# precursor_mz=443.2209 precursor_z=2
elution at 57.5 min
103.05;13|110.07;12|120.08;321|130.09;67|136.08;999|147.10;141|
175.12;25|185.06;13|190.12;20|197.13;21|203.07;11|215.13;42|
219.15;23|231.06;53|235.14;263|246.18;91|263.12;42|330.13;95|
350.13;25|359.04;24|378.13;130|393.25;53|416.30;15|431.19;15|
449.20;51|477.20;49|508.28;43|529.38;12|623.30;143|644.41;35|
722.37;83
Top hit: YVDDFVK [confident, 99%]
Modifications: none | Mass error: -0.8 ppm | Bond coverage: 5 of 6 | Measured neutral mass: 884.427 Da
Ions assigned: 120.08 (F immonium), 130.09 (y1-NH3), 136.08 (Y immonium), 203.07 (int. DD-CO), 231.06 (int. DD), 235.14 (a2), 246.18 (y2), 330.13 (int. VDD), 378.13 (int. DDF), 393.25 (y3), 477.20 (int. VDDF), 508.28 (y4), 623.30 (y5), 722.37 (y6)

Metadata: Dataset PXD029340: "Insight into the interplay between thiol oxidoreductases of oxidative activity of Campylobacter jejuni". The sample is from Campylobacter jejuni subsp. jejuni 81116. The study characterises the oxidative Dsb disulfide-bond system of Campylobacter jejuni, combining structural and biochemical work on two monomeric DsbA proteins. Comparative proteomics of periplasmic extracts compared wild-type cells with a double mutant lacking DsbA1 and C8J_1298, with three biological replicates each, to identify Dsb substrates. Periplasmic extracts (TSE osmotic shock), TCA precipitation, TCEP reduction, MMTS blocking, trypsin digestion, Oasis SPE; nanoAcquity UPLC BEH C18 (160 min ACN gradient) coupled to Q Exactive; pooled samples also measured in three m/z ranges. Sample conditions: strain: 81116; genome: CP000814; material: cells; extract: periplasmic proteins (osmotic shock, TCA precipitation); medium: BHI with 5% fetal bovine serum; time: 16-18 h; setting: microaerobic, 37 °C. Proteolytic enzyme: trypsin. Instrument | Q Exactive.